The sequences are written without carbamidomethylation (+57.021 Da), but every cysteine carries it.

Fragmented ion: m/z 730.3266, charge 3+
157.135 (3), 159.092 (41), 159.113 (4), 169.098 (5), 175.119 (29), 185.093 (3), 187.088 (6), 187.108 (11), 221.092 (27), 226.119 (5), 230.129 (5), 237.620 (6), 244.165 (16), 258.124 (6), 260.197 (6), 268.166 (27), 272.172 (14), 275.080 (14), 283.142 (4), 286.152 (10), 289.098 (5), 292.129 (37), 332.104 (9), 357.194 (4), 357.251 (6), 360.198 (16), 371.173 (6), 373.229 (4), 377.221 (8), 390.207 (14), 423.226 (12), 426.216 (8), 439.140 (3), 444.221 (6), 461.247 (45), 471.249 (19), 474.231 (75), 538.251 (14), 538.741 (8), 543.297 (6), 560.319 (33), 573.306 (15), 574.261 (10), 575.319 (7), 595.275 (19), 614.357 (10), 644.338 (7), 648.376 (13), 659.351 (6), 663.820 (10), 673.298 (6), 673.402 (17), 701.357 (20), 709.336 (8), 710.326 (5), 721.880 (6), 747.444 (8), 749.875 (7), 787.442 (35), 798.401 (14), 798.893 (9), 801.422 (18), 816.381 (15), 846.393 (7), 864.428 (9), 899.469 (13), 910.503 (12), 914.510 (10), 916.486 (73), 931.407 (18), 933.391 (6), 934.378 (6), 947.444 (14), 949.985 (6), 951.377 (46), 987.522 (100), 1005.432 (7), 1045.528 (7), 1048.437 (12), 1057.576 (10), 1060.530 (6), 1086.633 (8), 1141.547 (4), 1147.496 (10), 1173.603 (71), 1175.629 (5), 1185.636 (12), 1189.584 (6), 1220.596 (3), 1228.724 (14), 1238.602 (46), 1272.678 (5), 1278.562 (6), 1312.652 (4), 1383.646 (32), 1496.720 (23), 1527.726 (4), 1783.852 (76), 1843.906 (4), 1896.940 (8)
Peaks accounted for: y1 +R = 175.12 | y4 +PSD = 474.23 | y4(2+) = 237.62 | y5 +V = 573.31 | y6 +A = 644.34 | y7 +G = 701.36 | y8 +D = 816.38 | y9 +D = 931.41 | y11 +PL = 1141.55 | y12 +P = 1238.60 | b2 +SP = 185.09 | b3 +W = 371.17 | b6 +SNT = 673.30 | b8 +YD = 951.38 | b9 +P = 1048.44 | y12-H2O = 1220.60 | b8-H2O = 933.39 | internal-AVP = 268.17 | internal-DPPL = 423.23 | internal-PPLDD = 538.25 | internal-PPLDDG = 595.28 | imm W = 159.09
Putative peptide: SPWSNTYDPPLDDGAVPSDR (0.90)
Molecular formula: C95H137N25O35 | Calculated monoisotopic mass: 2187.9709 Da | Error: -5.9 ppm | Cleavages seen: 12 of 19 | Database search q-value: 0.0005 | Order taken from the database: S1-P2, S4-T6, Y7-D8, P10-L11, P17-D19

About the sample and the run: The biological material was derived from Nematostella vectensis. Proteolysis was carried out with trypsin. Source instrument: Q Exactive. Charge deconvolution was applied to those fragments whose charge was readable.